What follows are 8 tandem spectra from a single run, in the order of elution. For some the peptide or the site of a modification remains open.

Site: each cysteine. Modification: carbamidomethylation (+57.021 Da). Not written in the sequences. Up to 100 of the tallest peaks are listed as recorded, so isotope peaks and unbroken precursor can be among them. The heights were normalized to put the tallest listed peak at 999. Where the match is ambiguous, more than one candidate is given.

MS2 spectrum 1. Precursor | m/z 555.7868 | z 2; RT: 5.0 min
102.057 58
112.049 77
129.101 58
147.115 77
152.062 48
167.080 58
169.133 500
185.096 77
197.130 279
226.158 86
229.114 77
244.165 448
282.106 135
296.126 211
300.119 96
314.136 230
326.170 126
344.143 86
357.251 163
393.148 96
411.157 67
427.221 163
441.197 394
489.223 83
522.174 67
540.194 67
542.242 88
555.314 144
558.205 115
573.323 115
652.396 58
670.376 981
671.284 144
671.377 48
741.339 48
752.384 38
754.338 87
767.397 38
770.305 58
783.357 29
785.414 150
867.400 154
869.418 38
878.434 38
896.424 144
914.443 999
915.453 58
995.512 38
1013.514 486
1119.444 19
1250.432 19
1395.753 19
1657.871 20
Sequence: PVEDPSELPK
Estimated probability: 90%
Fragment matches: 129.101 [y1-H2O], 147.115 [y1], 169.133 [a2], 197.130 [b2], 244.165 [y2], 282.106 [internal DPS-H2O], 296.126 [internal PSE-H2O], 300.119 [internal DPS], 314.136 [internal PSE], 326.170 [b3], 344.143 [internal VED], 357.251 [y3], 427.221 [internal PSEL], 441.197 [b4], 573.323 [y5], 670.376 [y6], 671.377 [y6 isotope], 754.338 [b7], 767.397 [y7-H2O], 785.414 [y7], 867.400 [b8], 896.424 [y8-H2O], 914.443 [y8], 915.453 [y8 isotope], 995.512 [y9-H2O], 1013.514 [y9]

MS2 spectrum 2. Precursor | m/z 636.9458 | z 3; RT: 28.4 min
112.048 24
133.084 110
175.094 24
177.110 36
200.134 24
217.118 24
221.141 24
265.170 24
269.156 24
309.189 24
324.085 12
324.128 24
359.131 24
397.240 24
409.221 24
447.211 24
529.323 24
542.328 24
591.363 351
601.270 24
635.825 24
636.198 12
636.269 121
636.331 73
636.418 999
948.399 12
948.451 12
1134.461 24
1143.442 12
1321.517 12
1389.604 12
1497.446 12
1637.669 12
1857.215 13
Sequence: unidentified

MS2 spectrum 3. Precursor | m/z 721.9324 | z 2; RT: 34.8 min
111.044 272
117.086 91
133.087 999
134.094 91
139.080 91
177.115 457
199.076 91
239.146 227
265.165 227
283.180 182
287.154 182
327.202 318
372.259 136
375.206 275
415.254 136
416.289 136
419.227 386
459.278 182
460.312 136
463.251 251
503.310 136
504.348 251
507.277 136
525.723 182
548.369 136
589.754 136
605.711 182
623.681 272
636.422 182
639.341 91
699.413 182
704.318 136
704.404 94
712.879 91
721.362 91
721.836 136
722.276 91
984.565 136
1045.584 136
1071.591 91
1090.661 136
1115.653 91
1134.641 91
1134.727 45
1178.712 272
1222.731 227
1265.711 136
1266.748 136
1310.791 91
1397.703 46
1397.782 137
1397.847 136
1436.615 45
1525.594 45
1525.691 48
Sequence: unidentified

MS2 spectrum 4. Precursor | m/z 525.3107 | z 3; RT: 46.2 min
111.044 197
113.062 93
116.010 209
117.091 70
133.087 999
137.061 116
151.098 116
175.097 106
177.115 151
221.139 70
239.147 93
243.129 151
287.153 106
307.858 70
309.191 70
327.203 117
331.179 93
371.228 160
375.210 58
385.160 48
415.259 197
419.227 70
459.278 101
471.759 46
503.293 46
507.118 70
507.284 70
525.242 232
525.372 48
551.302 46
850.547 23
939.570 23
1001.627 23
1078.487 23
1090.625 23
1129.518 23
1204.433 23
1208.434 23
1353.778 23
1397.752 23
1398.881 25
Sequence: unidentified

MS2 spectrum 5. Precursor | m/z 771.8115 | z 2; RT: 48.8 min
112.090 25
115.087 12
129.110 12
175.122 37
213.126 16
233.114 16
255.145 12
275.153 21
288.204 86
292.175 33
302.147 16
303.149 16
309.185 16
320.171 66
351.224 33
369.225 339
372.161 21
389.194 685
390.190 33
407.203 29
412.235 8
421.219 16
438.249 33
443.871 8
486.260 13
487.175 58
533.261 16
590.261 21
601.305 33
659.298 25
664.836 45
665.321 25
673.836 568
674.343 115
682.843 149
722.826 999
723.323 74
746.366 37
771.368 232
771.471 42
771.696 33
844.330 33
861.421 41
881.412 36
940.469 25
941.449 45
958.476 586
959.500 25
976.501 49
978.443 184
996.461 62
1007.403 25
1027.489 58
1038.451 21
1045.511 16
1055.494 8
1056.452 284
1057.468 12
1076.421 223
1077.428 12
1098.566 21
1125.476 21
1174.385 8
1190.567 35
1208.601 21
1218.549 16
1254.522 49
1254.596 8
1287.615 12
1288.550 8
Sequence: RYS(ph)PPYYS(ph)PPR
Estimated probability: 99%
Fragment matches: 175.122 [y1], 255.145 [y2-NH3], 292.175 [a2], 303.149 [b2-NH3], 320.171 [b2], 369.225 [y3], 389.194 [b3-H3PO4], 438.249 [y4-H3PO4], 487.175 [b3], 601.305 [y5-H3PO4], 722.826 [precursor-H3PO4++], 723.323 [precursor-H3PO4++ isotope], 746.366 [b6-H3PO4], 844.330 [b6], 861.421 [y7-H3PO4], 958.476 [y8-H3PO4], 1007.403 [b7], 1038.451 [y8-H2O], 1056.452 [y8], 1076.421 [b8-H3PO4], 1077.428 [b8-H3PO4 isotope], 1125.476 [y9-H3PO4], 1174.385 [b8], 1288.550 [y10-H3PO4]

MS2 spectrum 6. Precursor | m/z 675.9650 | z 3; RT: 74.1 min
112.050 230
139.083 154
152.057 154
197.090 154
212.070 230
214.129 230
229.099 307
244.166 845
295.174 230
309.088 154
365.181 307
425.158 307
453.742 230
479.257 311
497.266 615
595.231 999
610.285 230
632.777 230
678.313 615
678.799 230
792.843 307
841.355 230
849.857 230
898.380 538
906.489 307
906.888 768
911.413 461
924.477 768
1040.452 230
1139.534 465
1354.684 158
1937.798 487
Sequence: VNNNNDSEVETSKPSS(ph)PK
Estimated probability: 80%
Other possibilities: VNNNNDSEVETSKPS(ph)SPK (20%)
Same sequence; the site is what is uncertain.
Fragment matches under the best match: 197.090 [b2-NH3], 244.166 [y2], 497.266 [y5-H3PO4], 678.313 [y12++], 792.843 [y14++], 841.355 [y15-NH3++], 849.857 [y15++], 898.380 [y16-NH3++], 906.888 [y16++], 911.413 [y8], 1040.452 [y9], 1139.534 [y10]

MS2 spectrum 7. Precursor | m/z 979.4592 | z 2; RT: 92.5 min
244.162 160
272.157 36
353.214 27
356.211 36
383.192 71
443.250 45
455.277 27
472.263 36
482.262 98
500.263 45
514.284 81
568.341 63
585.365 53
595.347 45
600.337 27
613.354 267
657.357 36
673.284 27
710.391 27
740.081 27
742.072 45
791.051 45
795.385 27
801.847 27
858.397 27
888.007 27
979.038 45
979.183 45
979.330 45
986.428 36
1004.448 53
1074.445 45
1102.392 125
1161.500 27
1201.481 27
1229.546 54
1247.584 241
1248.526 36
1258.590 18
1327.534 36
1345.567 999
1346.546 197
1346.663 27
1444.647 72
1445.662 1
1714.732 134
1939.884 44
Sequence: LELSAVPSSYS(ph)SGQLDPK
Estimated probability: 45%
Other possibilities: LELSAVPSSYSS(ph)GQLDPK (45%)
Same sequence; the site is what is uncertain.
Fragment matches under the best match: 244.162 [y2], 272.157 [internal LSA], 356.211 [b3], 443.250 [b4], 514.284 [b5], 595.347 [b6-H2O], 600.337 [y5], 613.354 [b6], 657.357 [y6], 673.284 [y12++], 801.847 [y15++], 858.397 [y16++], 1074.445 [y9], 1161.500 [y10], 1247.584 [y12-H3PO4], 1248.526 [y11], 1327.534 [y12-H2O], 1345.567 [y12], 1346.663 [y13-H3PO4], 1444.647 [y13], 1445.662 [y13 isotope], 1714.732 [b16]

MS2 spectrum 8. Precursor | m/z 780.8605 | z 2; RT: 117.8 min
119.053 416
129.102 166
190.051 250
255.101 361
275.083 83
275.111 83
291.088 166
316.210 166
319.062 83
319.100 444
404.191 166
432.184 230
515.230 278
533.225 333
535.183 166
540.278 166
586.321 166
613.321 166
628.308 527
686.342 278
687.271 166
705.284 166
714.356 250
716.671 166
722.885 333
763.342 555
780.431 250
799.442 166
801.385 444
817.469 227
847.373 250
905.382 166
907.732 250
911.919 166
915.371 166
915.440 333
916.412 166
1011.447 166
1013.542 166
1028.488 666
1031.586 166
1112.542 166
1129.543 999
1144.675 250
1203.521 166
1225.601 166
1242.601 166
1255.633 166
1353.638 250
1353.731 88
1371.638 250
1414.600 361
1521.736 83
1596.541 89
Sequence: (ac)-M(ox)ELTLNSSSS(ph)LIK
Estimated probability: 60%
Other possibilities: (ac)-M(ox)ELTLNS(ph)SSSLIK (15%); (ac)-M(ox)ELTLNSSS(ph)SLIK (15%); (ac)-M(ox)ELTLNSS(ph)SSLIK (10%)
Same sequence; the site is what is uncertain.
Fragment matches under the best match: 129.102 [y1-H2O], 190.051 [b1], 319.100 [b2], 404.191 [a3], 432.184 [b3], 533.225 [b4], 540.278 [y4], 628.308 [b5-H2O], 686.342 [y12++], 714.356 [y6], 801.385 [y7], 847.373 [b7], 916.412 [b8-H2O], 1028.488 [y9], 1031.586 [y10-H3PO4], 1112.542 [y10-NH3], 1129.543 [y10], 1144.675 [y11-H3PO4], 1225.601 [y11-NH3], 1353.638 [y12-H2O], 1414.600 [b12]

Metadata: Source species: Arabidopsis thaliana. Phosphopeptide-enriched protein digests from Arabidopsis plants analysed by LC-MS/MS on a TripleTOF 5600. Cleaved with trypsin. The spectra were recorded on TripleTOF 5600.